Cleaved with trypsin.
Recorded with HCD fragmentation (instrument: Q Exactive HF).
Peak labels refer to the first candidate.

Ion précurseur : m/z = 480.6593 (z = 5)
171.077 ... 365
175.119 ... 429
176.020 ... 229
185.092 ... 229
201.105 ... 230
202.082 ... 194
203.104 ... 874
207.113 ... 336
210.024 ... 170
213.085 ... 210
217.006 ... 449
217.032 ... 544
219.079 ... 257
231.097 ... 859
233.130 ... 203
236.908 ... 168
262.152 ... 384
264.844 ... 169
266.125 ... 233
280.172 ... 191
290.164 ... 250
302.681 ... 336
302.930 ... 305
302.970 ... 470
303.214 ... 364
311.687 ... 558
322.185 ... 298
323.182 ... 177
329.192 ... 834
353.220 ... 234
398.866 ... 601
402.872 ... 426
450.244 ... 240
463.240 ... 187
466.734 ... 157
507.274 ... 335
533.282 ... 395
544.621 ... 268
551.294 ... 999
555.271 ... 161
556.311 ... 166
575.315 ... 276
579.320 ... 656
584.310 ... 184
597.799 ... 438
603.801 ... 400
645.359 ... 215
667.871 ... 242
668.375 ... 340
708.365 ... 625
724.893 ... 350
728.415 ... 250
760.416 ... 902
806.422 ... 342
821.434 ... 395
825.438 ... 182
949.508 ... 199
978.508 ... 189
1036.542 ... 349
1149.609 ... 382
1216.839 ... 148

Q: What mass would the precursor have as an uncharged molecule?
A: The expression (m/z − 1.00728) × 5 evaluates to 2398.260 Da.

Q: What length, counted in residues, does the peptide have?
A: It contains 21 residues.

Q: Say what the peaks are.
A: y1+ 175.119; y2+ 303.214; y4+ 579.320; y4++ 290.164; y5+ 708.365; y7+ 949.508; y8+ 1036.542; y9+ 1149.609; y9++ 575.315; y11++ 667.871; y12++ 724.893; y13++ 760.416; y13+++ 507.274; b3+ 322.185; b4+ 450.244; b5+ 551.294; b5-H2O+ 533.282; y11++ M+1 668.375

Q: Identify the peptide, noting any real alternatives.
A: ALHQTVTEANGKLSQLEFEKR
Reliability: 99%

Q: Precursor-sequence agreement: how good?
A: Referenced to the computed m/z of 480.6594, the error is -0.1 ppm.

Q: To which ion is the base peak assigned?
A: What appears at m/z 551.294 is b5+, namely the first 5 residues (ALHQT), charge 1+.